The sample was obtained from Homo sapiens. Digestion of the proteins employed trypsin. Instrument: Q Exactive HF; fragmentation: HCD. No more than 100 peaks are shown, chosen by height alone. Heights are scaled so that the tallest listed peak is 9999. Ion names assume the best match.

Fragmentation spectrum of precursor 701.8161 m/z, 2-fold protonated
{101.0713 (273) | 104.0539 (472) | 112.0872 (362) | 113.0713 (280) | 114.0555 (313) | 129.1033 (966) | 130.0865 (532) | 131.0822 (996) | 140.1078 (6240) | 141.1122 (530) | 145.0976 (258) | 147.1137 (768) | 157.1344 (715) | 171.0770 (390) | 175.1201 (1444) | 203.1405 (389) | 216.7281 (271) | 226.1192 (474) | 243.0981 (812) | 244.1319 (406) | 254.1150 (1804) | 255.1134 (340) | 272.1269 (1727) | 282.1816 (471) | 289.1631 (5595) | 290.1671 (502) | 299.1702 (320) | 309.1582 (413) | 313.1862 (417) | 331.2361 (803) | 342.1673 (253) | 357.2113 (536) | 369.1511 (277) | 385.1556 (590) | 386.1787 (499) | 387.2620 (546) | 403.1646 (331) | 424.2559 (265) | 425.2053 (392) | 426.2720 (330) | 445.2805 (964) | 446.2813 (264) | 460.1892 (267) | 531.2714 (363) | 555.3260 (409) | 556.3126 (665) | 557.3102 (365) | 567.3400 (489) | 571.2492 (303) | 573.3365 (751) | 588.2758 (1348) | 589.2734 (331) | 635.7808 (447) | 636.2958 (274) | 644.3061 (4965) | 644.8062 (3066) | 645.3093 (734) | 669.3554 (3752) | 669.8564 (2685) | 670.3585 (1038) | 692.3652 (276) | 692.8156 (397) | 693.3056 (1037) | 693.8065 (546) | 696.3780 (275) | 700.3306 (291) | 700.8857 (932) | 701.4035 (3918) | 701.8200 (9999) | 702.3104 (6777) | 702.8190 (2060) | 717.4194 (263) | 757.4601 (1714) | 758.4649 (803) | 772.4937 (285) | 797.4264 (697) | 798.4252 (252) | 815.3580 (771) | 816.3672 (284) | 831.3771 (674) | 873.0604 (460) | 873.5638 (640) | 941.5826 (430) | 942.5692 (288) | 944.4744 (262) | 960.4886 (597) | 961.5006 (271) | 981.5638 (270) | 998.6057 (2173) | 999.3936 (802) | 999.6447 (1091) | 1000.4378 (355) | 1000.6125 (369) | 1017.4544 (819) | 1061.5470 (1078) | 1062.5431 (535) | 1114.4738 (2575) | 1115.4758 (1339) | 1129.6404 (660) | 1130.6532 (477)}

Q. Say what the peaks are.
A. 175.12 (y1) | 289.16 (y2) | 588.28 (y5) | 831.38 (y7) | 1017.45 (y8) | 644.31 (y10^2) | 386.18 (b3) | 815.36 (b6) | 1114.47 (b9) | 571.25 (y5-17) | 1000.44 (y8-17) | 369.15 (b3-17) | 692.82 (p-18^2) | 693.31 (p-17^2) | 701.82 (p^2) | 112.09 (R-17 immonium) | 290.17 (y2 13C) | 644.81 (y10^2 13C) | 645.31 (y10^2 13C2) | 693.81 (p-17^2 13C) | 816.37 (b6 13C) | 1115.48 (b9 13C)

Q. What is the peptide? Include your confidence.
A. DNRWGWPSDNR
Reliability: 0.99